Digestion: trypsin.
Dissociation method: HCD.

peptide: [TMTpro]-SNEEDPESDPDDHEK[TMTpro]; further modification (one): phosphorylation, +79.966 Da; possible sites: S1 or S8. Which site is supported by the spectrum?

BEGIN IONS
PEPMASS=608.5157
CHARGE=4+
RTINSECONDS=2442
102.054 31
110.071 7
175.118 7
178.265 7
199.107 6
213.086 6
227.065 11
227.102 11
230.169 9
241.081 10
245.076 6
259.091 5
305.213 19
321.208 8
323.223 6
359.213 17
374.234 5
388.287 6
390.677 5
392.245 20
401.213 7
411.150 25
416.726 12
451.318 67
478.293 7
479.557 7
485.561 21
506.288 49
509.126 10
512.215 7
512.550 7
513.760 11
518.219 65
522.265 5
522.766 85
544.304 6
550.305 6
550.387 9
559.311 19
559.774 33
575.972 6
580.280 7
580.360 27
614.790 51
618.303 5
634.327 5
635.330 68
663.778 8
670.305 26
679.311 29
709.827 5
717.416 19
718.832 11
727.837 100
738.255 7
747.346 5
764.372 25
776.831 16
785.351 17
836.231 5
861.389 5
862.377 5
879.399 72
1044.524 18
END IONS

A modification at S8 accounts for y10 3+ at 518.219, b3 at 635.330 and b5 at 879.399, whereas one at S1 does not. The site is S8, and the peptide is written [TMTpro]-SNEEDPES[Phospho]DPDDHEK[TMTpro].

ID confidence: 0.98
Fragment matches:
* 102.054 = imm(E)
* 110.071 = imm(H)
* 199.107 = int PE-CO
* 213.086 = int DP
* 227.065 = int ED-H2O
* 227.102 = int PE
* 241.081 = int EE-H2O
* 245.076 = int ED
* 259.091 = int EE
* 305.213 = intact tag
* 359.213 = y3 2+
* 392.245 = b1
* 416.726 = y4 2+
* 451.318 = y1
* 478.293 = a2
* 506.288 = b2
* 509.126 = int DPES[Phospho]
* 513.760 = y6-H2O 2+
* 518.219 = y10 3+
* 522.766 = y6 2+
* 580.280 = y7 2+
* 580.360 = y2
* 614.790 = y8-H3PO4 2+
* 618.303 = b3-NH3
* 635.330 = b3
* 663.778 = y8 2+
* 679.311 = y9-H3PO4 2+
* 717.416 = y3
* 727.837 = y10-H3PO4 2+
* 747.346 = b4-NH3
* 764.372 = b4
* 776.831 = y10 2+
* 785.351 = y11-H3PO4 2+
* 861.389 = b5-H2O
* 862.377 = b5-NH3
* 879.399 = b5
* 1044.524 = y6